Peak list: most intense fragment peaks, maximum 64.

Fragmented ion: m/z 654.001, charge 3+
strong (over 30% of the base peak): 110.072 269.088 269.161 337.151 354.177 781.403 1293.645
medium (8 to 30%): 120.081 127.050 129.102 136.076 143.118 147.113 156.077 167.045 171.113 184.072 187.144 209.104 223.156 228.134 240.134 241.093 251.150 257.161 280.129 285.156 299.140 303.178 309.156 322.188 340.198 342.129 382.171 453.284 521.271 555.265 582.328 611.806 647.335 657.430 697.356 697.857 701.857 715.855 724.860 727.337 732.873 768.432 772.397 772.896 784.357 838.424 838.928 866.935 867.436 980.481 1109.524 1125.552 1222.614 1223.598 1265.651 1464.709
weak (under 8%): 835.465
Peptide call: GGLGNPATDRGEGPVELAHL (99%)
Molecular formula: C83H134N26O29
Observed mass: 1958.981 Da
Fragment annotation: y2 at 269.16, y15++ at 781.40, imm. H at 110.07, y2-H2O at 251.15, y3 at 340.20, y17++ isotope at 867.44, b5-NH3 at 382.17, y17++ at 866.94, b4 at 285.16, b3 at 228.13, y15-NH3++ at 772.90, y4 at 453.28, y13++ isotope at 697.86, y14++ at 732.87, y15-H2O++ at 772.40, y13++ at 697.36, a4 at 257.16, y5 at 582.33, y3-H2O at 322.19, y16++ isotope at 838.93, y16++ at 838.42, y8 at 835.47

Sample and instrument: Sample origin: Homo sapiens. Fragmentation used: HCD.